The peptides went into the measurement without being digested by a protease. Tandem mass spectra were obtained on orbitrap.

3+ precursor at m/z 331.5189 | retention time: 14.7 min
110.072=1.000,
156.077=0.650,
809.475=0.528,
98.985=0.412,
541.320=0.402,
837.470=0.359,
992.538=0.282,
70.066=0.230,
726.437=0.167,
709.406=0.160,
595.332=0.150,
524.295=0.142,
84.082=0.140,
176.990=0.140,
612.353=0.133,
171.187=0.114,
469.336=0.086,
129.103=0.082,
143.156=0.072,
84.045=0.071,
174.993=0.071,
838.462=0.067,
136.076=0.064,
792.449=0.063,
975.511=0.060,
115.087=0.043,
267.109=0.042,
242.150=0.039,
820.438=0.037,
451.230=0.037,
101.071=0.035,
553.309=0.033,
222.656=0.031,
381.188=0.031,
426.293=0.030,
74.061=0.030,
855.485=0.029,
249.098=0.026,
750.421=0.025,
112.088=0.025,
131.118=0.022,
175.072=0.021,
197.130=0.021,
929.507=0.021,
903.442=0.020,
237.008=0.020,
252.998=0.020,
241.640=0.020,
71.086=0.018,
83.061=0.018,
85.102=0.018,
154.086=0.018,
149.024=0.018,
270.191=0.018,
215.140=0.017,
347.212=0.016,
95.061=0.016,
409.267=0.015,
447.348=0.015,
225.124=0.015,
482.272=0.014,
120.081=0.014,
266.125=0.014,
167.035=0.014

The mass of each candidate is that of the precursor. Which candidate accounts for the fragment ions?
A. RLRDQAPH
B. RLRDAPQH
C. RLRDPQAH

B.

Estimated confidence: 99%
Assigned peaks:
  110.072 immonium H
  156.077 y1
  809.475 a7
  541.320 b4
  837.470 b7
  992.538 precursor
  70.066 immonium P
  709.406 b6
  595.332 b5-NH3
  524.295 b4-NH3
  612.353 b5
  84.045 immonium Q-NH3
  267.109 y2-NH3
  820.438 b7-NH3
  101.071 immonium Q
  381.188 y3
  426.293 b3
  112.088 immonium R-NH3
  270.191 b2
  409.267 b3-NH3
  266.125 y2-H2O